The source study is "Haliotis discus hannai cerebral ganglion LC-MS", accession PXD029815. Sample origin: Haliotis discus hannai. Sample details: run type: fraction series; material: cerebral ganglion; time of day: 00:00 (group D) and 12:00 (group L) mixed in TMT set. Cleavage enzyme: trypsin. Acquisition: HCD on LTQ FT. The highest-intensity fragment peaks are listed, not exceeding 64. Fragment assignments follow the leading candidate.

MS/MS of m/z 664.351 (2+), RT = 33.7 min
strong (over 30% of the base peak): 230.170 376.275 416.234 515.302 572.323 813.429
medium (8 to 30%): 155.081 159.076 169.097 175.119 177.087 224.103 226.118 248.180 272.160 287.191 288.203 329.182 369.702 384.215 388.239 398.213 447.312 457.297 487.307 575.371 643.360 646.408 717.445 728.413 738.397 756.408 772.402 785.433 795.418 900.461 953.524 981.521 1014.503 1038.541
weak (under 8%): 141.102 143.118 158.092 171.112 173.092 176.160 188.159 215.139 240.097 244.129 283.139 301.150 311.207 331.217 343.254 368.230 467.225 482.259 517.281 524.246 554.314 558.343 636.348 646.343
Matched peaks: 177.087 [y2]; 287.191 [b1]; 416.234 [b2]; 515.302 [b3]; 572.323 [b4]; 756.408 [b6]; 813.429 [b7]; 981.521 [b9]; 1038.541 [b10]; 159.076 [y2-H2O]; 272.160 [y3-H2O]; 329.182 [y4-H2O]; 554.314 [b4-H2O]; 738.397 [b6-H2O]; 795.418 [b7-H2O]; 388.239 [a2]; 487.307 [a3]; 728.413 [a6]; 785.433 [a7]; 953.524 [a9]; 141.102 [internal PA-CO]; 143.118 [internal GL-CO]; 155.081 [internal GP]; 169.097 [internal PA]; 171.112 [internal GL]; 215.139 [internal LT]; 226.118 [internal GPA]; 283.139 [internal GPAG]; 467.225 [internal PSGPAG]; 230.170 [cleaved tag]
Sequences that fit: {"(tmt)-GEVGPSGPAGLTG": "fairly high"}
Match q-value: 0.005 | Protein: Type I collagen (A0A3G1ZIU1) | Position in protein: 1006-1018